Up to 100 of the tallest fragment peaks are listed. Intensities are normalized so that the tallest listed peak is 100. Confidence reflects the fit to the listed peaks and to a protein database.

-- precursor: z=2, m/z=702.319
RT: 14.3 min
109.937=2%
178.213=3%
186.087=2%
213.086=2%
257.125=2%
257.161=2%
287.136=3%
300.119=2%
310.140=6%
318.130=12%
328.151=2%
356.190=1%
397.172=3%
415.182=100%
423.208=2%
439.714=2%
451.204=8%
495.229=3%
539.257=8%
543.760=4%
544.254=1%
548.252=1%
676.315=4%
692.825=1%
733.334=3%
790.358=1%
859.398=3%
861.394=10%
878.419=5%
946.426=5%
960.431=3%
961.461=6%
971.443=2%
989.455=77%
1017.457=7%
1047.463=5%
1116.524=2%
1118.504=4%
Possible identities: {"GAGAGHPGAGGAQPPDS": "secure"}
Modified residues: none | Elemental formula: C57H86N20O22 | Theoretical neutral mass: 1402.6226 Da | Explained intensity: 82% | Bond coverage: 10 of 16 | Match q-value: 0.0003 | Observed mass: 1402.623 Da | Termini: one end was not made by the enzyme
Explained peaks: 186.087: b3, 213.086: int(PD), 257.125: b4, 300.119: y3-H2O, 310.140: int(PPD), 318.130: y3, 397.172: y4-H2O, 415.182: y4, 423.208: a6, 451.204: b6, 495.229: b13²⁺, 543.760: b14²⁺, 544.254: b14²⁺ iso1, 548.252: b7, 676.315: b9, 733.334: b10, 790.358: b11, 861.394: b12, 961.461: a13, 971.443: b13-H2O, 989.455: b13

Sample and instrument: Sample details: run type: standard; material: synthetic tryptic peptide pool. Spectra from Orbitrap Fusion ETD, fragmentation method HCD. The sample consists of synthetic peptides.